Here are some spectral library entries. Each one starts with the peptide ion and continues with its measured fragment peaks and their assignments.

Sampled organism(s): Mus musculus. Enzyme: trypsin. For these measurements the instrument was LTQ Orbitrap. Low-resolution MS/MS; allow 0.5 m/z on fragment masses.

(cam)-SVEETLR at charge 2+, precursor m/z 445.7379
647.41[100.0%] y5
429.20[20.3%]
216.10[19.6%] a2
244.14[16.5%] b2
427.36[16.2%]
428.36[13.7%]
436.71[11.0%] prec-H2O^2
518.38[8.7%] y4
715.48[6.9%]
426.48[6.0%]
423.24[5.8%]
198.13[5.4%]
389.19[4.4%] y3
226.12[4.0%] b2-H2O
358.80[3.8%]
373.41[3.0%] b3
175.11[2.9%] y1
629.45[2.8%] y5-H2O
409.43[2.8%]
171.07[2.6%]
399.47[2.6%]
435.73[2.6%]
288.35[2.5%] y2
232.14[2.5%]
400.38[2.4%]
716.35[2.4%]
372.70[2.3%]
401.36[2.2%]
387.36[1.9%]
502.33[1.8%]
422.56[1.8%]
648.41[1.8%] y5 13C
341.16[1.7%]
413.65[1.5%]
385.35[1.5%]
410.36[1.4%]
414.43[1.4%]
698.30[1.4%]
600.45[1.4%]
652.48[1.3%]
430.23[1.3%]
386.21[1.3%]
357.33[1.2%]
371.36[1.2%]
331.07[1.2%]
398.61[1.2%]
412.64[1.2%]
199.03[1.2%]
433.68[1.1%]
746.50[1.1%]
317.15[1.1%]
717.47[1.1%]
408.64[1.0%]
313.22[1.0%]
617.50[1.0%]
403.34[1.0%]
Match probability: 85%

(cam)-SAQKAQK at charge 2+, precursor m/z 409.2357
400.94[100.0%]
386.77[73.4%]
602.38[68.8%] y5
400.18[56.2%] prec-H2O^2
585.43[48.5%]
391.30[41.9%]
671.45[36.3%] b6
584.49[31.8%]
387.46[28.1%]
170.05[25.1%]
216.05[24.1%] b2
187.97[23.9%]
603.51[22.7%] y5 13C
672.35[21.4%]
392.19[21.3%]
346.25[19.2%] y3
337.26[17.8%] y6^2
147.10[17.6%] y1
399.21[17.2%]
282.19[16.6%]
390.17[16.5%]
474.49[16.4%] y4
294.12[14.5%]
198.13[14.4%] b2-H2O
128.99[13.6%]
567.37[13.4%]
654.48[12.2%]
295.07[12.2%]
586.41[11.5%]
377.13[11.1%]
673.58[10.2%]
689.42[10.1%]
543.34[9.8%] b5
456.26[9.7%]
344.07[9.1%] b3
393.17[9.0%]
345.29[8.8%]
130.00[8.8%]
292.50[8.2%]
275.23[8.1%] y2
321.60[7.7%]
525.34[7.6%] b5-H2O
378.25[7.6%]
382.89[7.5%]
258.13[7.5%]
653.36[7.1%] b6-H2O
568.39[6.8%]
240.15[6.6%]
312.20[6.6%]
315.13[6.5%]
347.33[6.4%]
335.10[6.4%]
311.39[6.2%]
371.59[6.2%]
674.45[6.1%]
293.48[6.1%]
314.11[6.0%]
655.54[5.8%]
257.29[5.7%]
379.17[5.6%]
364.14[5.2%]
475.42[5.2%] y4 13C
329.48[5.0%]
690.42[4.9%]
338.15[4.8%]
372.41[4.6%]
349.46[4.5%]
323.44[4.4%]
369.38[4.3%]
239.24[4.2%]
356.74[4.2%]
368.36[4.2%]
613.80[4.2%]
327.33[4.2%]
320.14[4.1%]
373.41[4.1%]
636.25[4.1%]
374.18[4.0%]
363.03[4.0%]
659.54[4.0%]
354.41[3.9%]
472.20[3.8%] b4
637.49[3.8%]
348.41[3.8%]
626.01[3.7%]
473.54[3.7%]
394.43[3.7%]
526.20[3.6%]
334.13[3.6%]
688.57[3.5%]
457.32[3.5%]
328.47[3.5%]
333.08[3.5%]
627.62[3.5%]
640.39[3.4%]
298.98[3.4%]
566.50[3.3%]
587.49[3.3%]
670.32[3.3%]
143.10[3.2%]
Match probability: 85%